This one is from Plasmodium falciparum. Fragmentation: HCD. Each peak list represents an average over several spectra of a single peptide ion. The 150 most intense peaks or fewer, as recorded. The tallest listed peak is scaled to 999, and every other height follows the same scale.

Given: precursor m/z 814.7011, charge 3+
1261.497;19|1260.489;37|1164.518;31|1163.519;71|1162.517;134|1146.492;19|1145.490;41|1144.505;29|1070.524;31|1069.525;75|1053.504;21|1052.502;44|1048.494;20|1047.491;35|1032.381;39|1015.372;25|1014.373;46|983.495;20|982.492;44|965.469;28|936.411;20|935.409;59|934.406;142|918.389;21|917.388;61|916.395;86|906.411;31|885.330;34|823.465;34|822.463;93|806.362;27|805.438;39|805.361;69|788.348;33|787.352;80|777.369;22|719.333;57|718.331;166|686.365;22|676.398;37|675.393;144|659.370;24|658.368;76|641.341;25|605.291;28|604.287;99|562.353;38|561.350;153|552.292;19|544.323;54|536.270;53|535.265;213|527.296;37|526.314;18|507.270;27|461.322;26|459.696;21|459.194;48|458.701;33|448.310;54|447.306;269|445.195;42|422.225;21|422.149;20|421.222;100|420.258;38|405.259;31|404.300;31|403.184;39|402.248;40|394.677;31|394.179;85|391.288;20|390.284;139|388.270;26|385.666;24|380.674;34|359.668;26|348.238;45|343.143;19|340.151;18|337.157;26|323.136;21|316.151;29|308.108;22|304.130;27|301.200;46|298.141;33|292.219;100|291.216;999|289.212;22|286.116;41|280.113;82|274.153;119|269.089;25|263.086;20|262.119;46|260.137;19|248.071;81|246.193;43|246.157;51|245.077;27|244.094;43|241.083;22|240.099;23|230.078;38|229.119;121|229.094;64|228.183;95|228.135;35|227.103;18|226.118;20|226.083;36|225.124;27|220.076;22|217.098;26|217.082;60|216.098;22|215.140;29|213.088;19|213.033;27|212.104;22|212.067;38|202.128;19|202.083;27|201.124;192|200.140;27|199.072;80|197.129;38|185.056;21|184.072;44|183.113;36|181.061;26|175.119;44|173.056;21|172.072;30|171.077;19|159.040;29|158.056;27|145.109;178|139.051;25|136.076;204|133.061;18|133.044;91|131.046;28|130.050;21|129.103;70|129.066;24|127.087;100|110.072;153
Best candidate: [iTRAQ4plex]-EFNS[Phospho]NSEIDISC[Carbamidomethyl]FNNGVK[iTRAQ4plex] (0.95)
PTMs: an iTRAQ 4-plex tag on the N-terminus, phosphorylation on S4, carbamidomethylation on C12 and an iTRAQ 4-plex tag on K18
Calculated monoisotopic mass: 2441.0814 Da
Bond coverage: 13 of 17
Assigned peaks:
- y_1, 291.216
- y_3, 447.306
- b_3, 535.265
- internal-IS, 201.124
- tag ion, 145.109
- b_5-98, 718.331
- y_4, 561.350
- y_5, 675.393
- b_7-98, 934.406
- y_2, 390.284
- b_9-98, 1162.517
- internal-ID, 229.119
- b_1, 274.153
- b_2, 421.222
- y_1 M+1, 292.219
- b_4-98, 604.287
- y_6, 822.463
- C(cam) immonium, 133.044
- internal-C[Carbamidomethyl]F-28, 280.113
- internal-SC[Carbamidomethyl], 248.071
- internal-SE-18, 199.072
- y_5-17, 658.368
- y_8, 1069.525
- b_9-98 M+1, 1163.519
- b_6-98, 805.361
- internal-NN, 229.094
- internal-SE, 217.082
- b_7-98 M+1, 935.409
- b_5-98 M+1, 719.333
- y_4-17, 544.323
- y_3 M+1, 448.310
- b_3 M+1, 536.270
- a_1, 246.157
- b_7-18, 1014.373
- internal-FN, 262.119
- internal-NS-18, 184.072
- y_7, 982.492
- y_8-17, 1052.502
- internal-SEID, 445.195
- internal-NNG, 286.116
- y_6-17, 805.438
- b_7, 1032.381
- y_4 M+1, 562.353
- y_5 M+1, 676.398
- b_9, 1260.489
- internal-IS-18, 183.113
- b_8-98, 1047.491
- b_6-18, 885.330
- y_6 M+1, 823.465
- internal-DIS-18, 298.141
- b_9-98 M+2, 1164.518
- y_8 M+1, 1070.524
- internal-NG, 172.072
- internal-DIS, 316.151
- y_7-17, 965.469
- b_4-98 M+1, 605.291
- internal-NS, 202.083
- b_6-98 M+1, 806.362
- a_3, 507.270
- b_7-18 M+1, 1015.372
- y_5-17 M+1, 659.370
- internal-SC[Carbamidomethyl]-28, 220.076
- internal-C[Carbamidomethyl]F, 308.108
- b_2 M+1, 422.225
- y_8-17 M+1, 1053.504
- internal-C[Carbamidomethyl]FN, 422.149
- y_2 M+1, 391.288
- b_7-98 M+2, 936.411
- y_7 M+1, 983.495
- b_8-98 M+1, 1048.494
- b_9 M+1, 1261.497
- internal-IS M+1, 202.128